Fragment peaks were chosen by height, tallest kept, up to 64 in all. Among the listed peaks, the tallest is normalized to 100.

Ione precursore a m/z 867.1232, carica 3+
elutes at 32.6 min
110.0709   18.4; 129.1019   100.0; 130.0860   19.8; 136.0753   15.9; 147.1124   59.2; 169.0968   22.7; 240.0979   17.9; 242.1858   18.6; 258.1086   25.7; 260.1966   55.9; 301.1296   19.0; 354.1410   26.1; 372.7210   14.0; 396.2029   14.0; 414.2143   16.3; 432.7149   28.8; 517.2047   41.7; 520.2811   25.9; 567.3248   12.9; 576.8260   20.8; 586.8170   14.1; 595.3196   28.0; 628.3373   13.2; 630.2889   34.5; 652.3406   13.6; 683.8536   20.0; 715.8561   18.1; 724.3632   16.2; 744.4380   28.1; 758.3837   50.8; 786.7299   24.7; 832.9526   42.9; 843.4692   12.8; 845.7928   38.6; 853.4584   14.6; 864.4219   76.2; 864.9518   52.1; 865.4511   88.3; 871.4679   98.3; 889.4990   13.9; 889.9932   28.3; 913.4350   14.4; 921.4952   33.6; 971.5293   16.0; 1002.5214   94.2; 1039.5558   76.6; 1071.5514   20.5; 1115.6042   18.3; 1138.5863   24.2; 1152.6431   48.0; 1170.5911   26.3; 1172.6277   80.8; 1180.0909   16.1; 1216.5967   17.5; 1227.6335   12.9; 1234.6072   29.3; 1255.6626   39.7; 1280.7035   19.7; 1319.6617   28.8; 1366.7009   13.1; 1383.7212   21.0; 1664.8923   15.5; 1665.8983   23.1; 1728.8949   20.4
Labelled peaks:
147.1124: y1
260.1966: y2
744.4380: y6
372.7210: y6²⁺
1002.5214: y8
1115.6042: y9
1172.6277: y10
586.8170: y10²⁺
1319.6617: y11
724.3632: y12²⁺
1728.8949: y15
864.9518: y15²⁺
921.4952: y16²⁺
1071.5514: y18²⁺
786.7299: y20³⁺
242.1858: b2
595.3196: b5
758.3837: b6
871.4679: b7
1039.5558: b9
520.2811: b9²⁺
1152.6431: b10
576.8260: b10²⁺
1280.7035: b11
1170.5911: b20²⁺
129.1019: y1-H2O
130.0860: y1-NH3
1255.6626: y11-CH4SO
1383.7212: y12-CH4SO
715.8561: y12-NH3²⁺
1664.8923: y15-CH4SO
832.9526: y15-CH4SO²⁺
889.4990: y16-CH4SO²⁺
853.4584: b7-H2O
567.3248: a5
843.4692: a7
845.7928: precursor-CH4SO³⁺
169.0968: int. PA
240.0979: int. EQ-H2O
258.1086: int. EQ
301.1296: int. HY
354.1410: int. SEH
414.2143: int. HYL
517.2047: int. SEHY
110.0709: imm(H)
136.0753: imm(Y)
865.4511: y15²⁺ isotope
889.9932: y16-CH4SO²⁺ isotope
1665.8983: y15-CH4SO isotope
Likeliest peptide: IKSEHYLPAIQM(+15.99)GIEEQRAEIK (confident, 99%)
Modified residues: oxidation on M12
Calculated mass: 2598.3476 Da
Matched intensity: 83%
Measured neutral mass: 2598.348 Da
Order not shown by the fragments: I1-K2, S3-E4, P8-A9, Q17-E20

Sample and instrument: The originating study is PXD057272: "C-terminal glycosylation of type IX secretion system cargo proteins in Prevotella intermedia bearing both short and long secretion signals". The sample was taken from Prevotella intermedia ATCC 25611 = DSM 20706. Sample details: strain: ATCC 25611; medium: brain-heart infusion and tryptic soy broth with hemin, vitamin K and cysteine; time: 24 h growth. Proteins were subjected to digestion with trypsin. The measurements were made on Orbitrap Fusion Lumos.